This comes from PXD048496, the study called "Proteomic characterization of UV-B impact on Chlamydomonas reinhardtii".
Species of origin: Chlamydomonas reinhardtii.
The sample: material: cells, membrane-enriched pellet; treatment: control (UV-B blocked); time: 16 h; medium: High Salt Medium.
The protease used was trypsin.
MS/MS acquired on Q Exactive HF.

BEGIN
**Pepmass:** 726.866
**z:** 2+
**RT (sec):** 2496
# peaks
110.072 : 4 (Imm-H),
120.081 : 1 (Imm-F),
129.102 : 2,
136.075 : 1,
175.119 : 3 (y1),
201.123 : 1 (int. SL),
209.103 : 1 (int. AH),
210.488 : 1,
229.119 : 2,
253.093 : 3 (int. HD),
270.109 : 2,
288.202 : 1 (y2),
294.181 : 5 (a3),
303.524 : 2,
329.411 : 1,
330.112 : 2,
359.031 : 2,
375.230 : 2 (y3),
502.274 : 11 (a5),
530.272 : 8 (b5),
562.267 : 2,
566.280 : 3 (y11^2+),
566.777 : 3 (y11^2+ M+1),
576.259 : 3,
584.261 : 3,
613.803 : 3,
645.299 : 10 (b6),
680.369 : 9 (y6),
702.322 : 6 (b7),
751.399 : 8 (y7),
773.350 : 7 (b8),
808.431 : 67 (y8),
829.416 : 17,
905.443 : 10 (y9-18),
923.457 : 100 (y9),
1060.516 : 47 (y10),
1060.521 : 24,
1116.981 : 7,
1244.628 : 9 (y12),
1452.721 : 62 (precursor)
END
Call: [Gln->pyro-Glu]-QPLAHDGAGTFSLR
Confidence: 99%
Backbone bonds with an ion: 10 of 13
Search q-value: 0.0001
Protein match: Dolichyl-diphosphooligosaccharide--protein glycosyltransferase 48 kDa subunit (CHLRE_14g614100v5, A0A2K3CXI7)
Taxon: Chlamydomonas reinhardtii
Observed mass: 1451.717 Da
Order not fixed by the main ion series: Q1-P2, G9-F11